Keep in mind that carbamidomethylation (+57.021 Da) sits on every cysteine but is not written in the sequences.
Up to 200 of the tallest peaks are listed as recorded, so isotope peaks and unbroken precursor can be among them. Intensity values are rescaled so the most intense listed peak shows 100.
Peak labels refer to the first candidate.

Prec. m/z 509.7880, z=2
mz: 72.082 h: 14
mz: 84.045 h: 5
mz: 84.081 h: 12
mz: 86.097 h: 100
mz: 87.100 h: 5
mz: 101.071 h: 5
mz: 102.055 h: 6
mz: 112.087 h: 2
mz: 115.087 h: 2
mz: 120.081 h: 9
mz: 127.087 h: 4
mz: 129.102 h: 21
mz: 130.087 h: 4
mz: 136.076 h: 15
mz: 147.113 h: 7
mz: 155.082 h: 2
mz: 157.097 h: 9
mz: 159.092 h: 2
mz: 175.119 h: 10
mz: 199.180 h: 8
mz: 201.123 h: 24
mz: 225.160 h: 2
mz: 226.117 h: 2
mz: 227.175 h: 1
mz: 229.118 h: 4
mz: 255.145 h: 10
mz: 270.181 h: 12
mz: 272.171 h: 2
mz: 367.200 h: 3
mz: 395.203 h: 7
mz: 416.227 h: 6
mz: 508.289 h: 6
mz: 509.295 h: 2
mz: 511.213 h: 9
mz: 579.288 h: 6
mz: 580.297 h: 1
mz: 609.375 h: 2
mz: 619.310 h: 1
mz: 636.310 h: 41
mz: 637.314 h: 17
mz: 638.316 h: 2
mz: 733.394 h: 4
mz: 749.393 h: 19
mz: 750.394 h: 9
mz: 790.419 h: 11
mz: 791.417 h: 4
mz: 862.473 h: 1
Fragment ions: imm. V (72.082), imm. L/I (86.097), imm. L/I 13C (87.100), imm. R-NH3 (112.087), a2 (129.102), imm. Y (136.076), b2 (157.097), y1 (175.119), int. II-CO (199.180), int. II (227.175), y2-NH3 (255.145), b3 (270.181), y2 (272.171), y4 (416.227), y5 (579.288), y5 13C (580.297), y6 (636.310), y6 13C (637.314), y6 13C2 (638.316), y7 (749.393), y7 13C (750.394), y8 (862.473)
ID: GVIIGYGSPR
Probability: 99%
Share of listed intensity explained: 69%
Cleavages seen: 7 of 9
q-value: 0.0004
Protein's organism: Leishmania mexicana
Order not shown by the fragments: G1-V2, G7-S8

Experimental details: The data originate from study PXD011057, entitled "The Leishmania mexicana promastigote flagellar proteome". The sample is from Leishmania mexicana MHOM/GT/2001/U1103. The sample: run type: fraction series; time: promastigote stage; material: deflagellated cell bodies; extract: detergent-soluble (1% octylglucoside supernatant); fraction: gel slice 3. Protease: trypsin. Source instrument: Q Exactive.